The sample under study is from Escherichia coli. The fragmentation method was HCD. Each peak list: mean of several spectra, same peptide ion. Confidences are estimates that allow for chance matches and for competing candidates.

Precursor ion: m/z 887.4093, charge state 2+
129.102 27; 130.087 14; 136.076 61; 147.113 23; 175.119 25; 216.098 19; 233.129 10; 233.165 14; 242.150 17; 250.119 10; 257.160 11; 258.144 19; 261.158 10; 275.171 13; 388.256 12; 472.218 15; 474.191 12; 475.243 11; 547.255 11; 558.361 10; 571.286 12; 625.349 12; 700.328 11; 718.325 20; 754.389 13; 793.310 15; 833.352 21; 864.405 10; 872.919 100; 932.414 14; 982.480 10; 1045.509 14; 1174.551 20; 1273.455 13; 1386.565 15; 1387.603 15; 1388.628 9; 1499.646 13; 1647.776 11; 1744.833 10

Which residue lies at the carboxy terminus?
K = lysine.

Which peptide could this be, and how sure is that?
SRDDFGDMYEGLLQK
Confidence: very strong, 99%

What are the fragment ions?
y_1-H2O at 129.102, y_1-NH3 at 130.087, Y immonium at 136.076, y_1 at 147.113, y_2-H2O at 257.160, y_2-NH3 at 258.144, y_2 at 275.171, y_3 at 388.256, b_4 at 474.191, y_5 at 558.361, b_7 at 793.310, b_12 at 1386.565, b_13 at 1499.646

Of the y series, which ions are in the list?
y1, y2, y3 and y5.

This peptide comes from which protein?
Type I restriction enzyme EcoKI methylase subunit (hsdM, P08957), residues 123 to 137.

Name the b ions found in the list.
b4, b7, b12 and b13.

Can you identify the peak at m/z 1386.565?
The ion at m/z 1386.565 is b_12, corresponding to the first 12 residues (SRDDFGDMYEGL), charge 1+.